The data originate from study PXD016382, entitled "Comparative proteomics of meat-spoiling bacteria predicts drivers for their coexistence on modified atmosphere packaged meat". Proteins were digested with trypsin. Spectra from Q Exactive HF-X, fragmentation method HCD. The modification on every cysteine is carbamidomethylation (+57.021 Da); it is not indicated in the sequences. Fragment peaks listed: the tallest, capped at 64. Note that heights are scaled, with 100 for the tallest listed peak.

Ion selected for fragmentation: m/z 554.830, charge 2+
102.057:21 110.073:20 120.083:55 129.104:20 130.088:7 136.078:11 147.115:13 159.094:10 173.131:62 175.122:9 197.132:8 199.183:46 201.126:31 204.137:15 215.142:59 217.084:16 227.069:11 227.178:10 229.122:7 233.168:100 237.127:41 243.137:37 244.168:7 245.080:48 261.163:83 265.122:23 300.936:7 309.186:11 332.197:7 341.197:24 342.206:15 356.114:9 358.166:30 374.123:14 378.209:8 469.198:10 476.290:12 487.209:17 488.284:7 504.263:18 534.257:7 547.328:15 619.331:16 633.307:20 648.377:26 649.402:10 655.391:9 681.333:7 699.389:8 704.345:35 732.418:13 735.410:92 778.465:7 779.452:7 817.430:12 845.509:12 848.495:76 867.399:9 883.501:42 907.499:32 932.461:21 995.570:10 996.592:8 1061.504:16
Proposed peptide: LFISTATISR (confidence 99%)
Chemical formula: C50H85N13O15
Share of listed intensity explained: 33%
Backbone bonds with an ion: 7 of 9
Stretches of unproven order: T7-S9
Explained peaks:
102.057 21 ?
110.073 20 ?
120.083 55 immonium F
129.104 20 ?
130.088 7 ?
136.078 11 ?
147.115 13 ?
159.094 10 ?
173.131 62 ?
175.122 9 y1+
197.132 8 ?
199.183 46 ?
201.126 31 ?
204.137 15 ?
215.142 59 ?
217.084 16 ?
227.069 11 ?
227.178 10 ?
229.122 7 ?
233.168 100 a2+
237.127 41 ?
243.137 37 ?
244.168 7 ?
245.080 48 ?
261.163 83 b2+
265.122 23 ?
300.936 7 ?
309.186 11 ?
332.197 7 ?
341.197 24 ?
342.206 15 ?
356.114 9 ?
358.166 30 ?
374.123 14 ?
378.209 8 ?
469.198 10 ?
476.290 12 y4+
487.209 17 ?
488.284 7 ?
504.263 18 ?
534.257 7 ?
547.328 15 y5+
619.331 16 ?
633.307 20 ?
648.377 26 y6+
649.402 10 ?
655.391 9 ?
681.333 7 ?
699.389 8 ?
704.345 35 ?
732.418 13 ?
735.410 92 y7+
778.465 7 ?
779.452 7 ?
817.430 12 ?
845.509 12 ?
848.495 76 y8+
867.399 9 ?
883.501 42 ?
907.499 32 ?
932.461 21 ?
995.570 10 y9+
996.592 8 ?
1061.504 16 ?
Probably co-isolated: IEDELEDLAEYHGK, charge 3, m/z 554.27; its peaks: y1+ 147.115, y2+ 204.137, b2+ 243.137, y3+ 341.197, b3+ 358.166, b4+ 487.209, y4+ 504.263, y5+ 633.307, y6+ 704.345, y7+ 817.430, y8+ 932.461, y9+ 1061.504